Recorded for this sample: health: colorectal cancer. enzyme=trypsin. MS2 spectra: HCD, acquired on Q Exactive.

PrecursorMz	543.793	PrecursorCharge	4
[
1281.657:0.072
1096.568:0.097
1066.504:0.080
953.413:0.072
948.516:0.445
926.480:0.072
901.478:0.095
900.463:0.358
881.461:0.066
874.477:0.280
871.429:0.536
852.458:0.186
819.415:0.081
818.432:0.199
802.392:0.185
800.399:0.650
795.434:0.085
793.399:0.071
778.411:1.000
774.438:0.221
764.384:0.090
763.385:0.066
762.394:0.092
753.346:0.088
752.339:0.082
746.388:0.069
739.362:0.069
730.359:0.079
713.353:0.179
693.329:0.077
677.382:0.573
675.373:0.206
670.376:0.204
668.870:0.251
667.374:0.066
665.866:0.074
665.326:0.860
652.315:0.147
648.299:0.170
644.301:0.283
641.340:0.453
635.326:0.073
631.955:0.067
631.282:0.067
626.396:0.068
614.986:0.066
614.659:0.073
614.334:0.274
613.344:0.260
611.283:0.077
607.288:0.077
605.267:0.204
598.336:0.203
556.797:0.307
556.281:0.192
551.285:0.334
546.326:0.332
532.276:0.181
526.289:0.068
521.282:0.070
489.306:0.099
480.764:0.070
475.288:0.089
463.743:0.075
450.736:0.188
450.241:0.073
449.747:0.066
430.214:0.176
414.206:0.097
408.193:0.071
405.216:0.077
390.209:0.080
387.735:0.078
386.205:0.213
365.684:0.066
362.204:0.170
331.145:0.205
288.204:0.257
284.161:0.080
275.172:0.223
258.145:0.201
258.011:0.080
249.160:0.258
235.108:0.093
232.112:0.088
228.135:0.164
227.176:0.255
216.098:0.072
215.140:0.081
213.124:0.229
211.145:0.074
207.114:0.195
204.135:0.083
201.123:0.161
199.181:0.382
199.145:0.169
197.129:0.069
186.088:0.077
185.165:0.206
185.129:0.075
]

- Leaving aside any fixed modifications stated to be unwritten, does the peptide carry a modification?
  Yes, specifically carbamidomethylation on C3.

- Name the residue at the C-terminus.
  K, that is, lysine.

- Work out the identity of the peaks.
  275.17 (y2 +QK); 551.29 (y4 +FE); 665.33 (y5 +N); 778.41 (y6 +I); 948.52 (y8 +GI); 331.15 (b3 +AVC[+57.0215]); 430.21 (b4 +V); 900.46 (b9); 450.74 (b9²⁺); 1281.66 (b13); 641.34 (b13²⁺); 258.15 (y2-NH3); 386.21 (y3-H2O); 648.30 (y5-NH3); 874.48 (y7-NH3)

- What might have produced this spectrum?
  AVC[+57.0215]VLKGDGPVQGIINFEQK
Probability correct: 0.99

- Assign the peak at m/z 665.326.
  The peak at m/z 665.326 is assigned to y5, which represents the last 5 residues (NFEQK), charge 1+.